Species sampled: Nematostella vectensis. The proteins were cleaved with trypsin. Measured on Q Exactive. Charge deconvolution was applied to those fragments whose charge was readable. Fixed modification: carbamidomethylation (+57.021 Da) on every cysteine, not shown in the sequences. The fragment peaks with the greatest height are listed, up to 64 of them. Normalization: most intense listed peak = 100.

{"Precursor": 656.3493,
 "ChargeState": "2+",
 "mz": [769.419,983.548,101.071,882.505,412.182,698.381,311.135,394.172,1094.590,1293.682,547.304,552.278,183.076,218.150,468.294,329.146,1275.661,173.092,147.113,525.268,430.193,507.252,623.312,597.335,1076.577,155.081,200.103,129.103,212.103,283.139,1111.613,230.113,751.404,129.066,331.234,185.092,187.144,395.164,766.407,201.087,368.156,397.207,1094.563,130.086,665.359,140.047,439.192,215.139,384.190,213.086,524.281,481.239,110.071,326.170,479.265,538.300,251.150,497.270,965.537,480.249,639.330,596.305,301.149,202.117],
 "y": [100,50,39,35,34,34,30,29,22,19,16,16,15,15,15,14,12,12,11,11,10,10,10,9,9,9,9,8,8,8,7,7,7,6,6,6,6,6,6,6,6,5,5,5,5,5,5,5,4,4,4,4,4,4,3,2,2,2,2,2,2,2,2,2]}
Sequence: EAQTIATEHLAK [very strong]
Modifications: none
Formula: C56H94N16O20
Precursor error: +0.8 ppm
Bond coverage: 10 of 11
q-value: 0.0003
Protein match: 14-3-3 domain-containing protein (NEMVEDRAFT_v1g104509, A7S4S2)
Location: 154-165
Residues whose order the peaks leave open: E1-A2
Peak assignments: 147.113 -> y1; 218.150 -> y2; 331.234 -> y3; 468.294 -> y4; 597.335 -> y5; 698.381 -> y6; 769.419 -> y7; 882.505 -> y8; 983.548 -> y9; 1111.613 -> y10; 201.087 -> b2; 329.146 -> b3; 430.193 -> b4; 129.103 -> y1-H2O; 130.086 -> y1-NH3; 751.404 -> y7-H2O; 965.537 -> y9-H2O; 1094.590 -> y10-NH3; 547.304 -> y10-H2O 2+; 183.076 -> b2-H2O; 311.135 -> b3-H2O; 412.182 -> b4-H2O; 525.268 -> b5-H2O; 596.305 -> b6-H2O; 173.092 -> a2; 301.149 -> a3; 187.144 -> int. TI-CO; 200.103 -> int. AQ; 202.117 -> int. QT-CO; 212.103 -> int. QT-H2O; 215.139 -> int. TI; 230.113 -> int. QT; 251.150 -> int. HL; 368.156 -> int. TEH; 439.192 -> int. ATEH; 481.239 -> int. TEHL; 101.071 -> Q immonium; 110.071 -> H immonium